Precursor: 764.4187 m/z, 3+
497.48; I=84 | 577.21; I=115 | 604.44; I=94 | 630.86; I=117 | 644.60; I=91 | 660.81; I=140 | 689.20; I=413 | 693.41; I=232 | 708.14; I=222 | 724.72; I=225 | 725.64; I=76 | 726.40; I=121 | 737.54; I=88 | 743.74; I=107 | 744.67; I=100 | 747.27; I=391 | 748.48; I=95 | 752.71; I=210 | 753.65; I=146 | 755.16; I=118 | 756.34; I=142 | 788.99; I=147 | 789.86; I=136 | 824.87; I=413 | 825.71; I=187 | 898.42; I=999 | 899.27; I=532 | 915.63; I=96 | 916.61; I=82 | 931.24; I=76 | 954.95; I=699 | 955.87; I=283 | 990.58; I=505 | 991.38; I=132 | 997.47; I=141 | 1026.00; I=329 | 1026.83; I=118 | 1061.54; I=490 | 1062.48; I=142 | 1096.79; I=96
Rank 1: VAAAAIFAEAGLPDVLNHVAVDK (0.90)
Elemental formula: C104H167N27O31; Calculated mass: 2290.2321 Da; Mass error: +0.9 ppm; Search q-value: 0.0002; Stretches of unproven order: G11-K23
Fragment assignments:
mz,ion
497.48,b6
660.81,y12²⁺ or y19³⁺
689.20,y13²⁺
724.72,y14²⁺
788.99,y15²⁺
824.87,y16²⁺
898.42,y17²⁺
915.63,b10
954.95,y18²⁺
1026.00,y20²⁺
1061.54,y21²⁺
1096.79,y22²⁺

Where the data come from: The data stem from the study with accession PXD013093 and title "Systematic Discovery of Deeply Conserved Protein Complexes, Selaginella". The sample material stems from Selaginella moellendorffii. Recorded for this sample: run type: fraction series; material: green tissue; extract: native protein extract, size exclusion chromatography; fraction: SEC fraction 12. Enzyme used for proteolysis: trypsin. MS used: Orbitrap Fusion Lumos. Fragment tolerance: 0.5 m/z.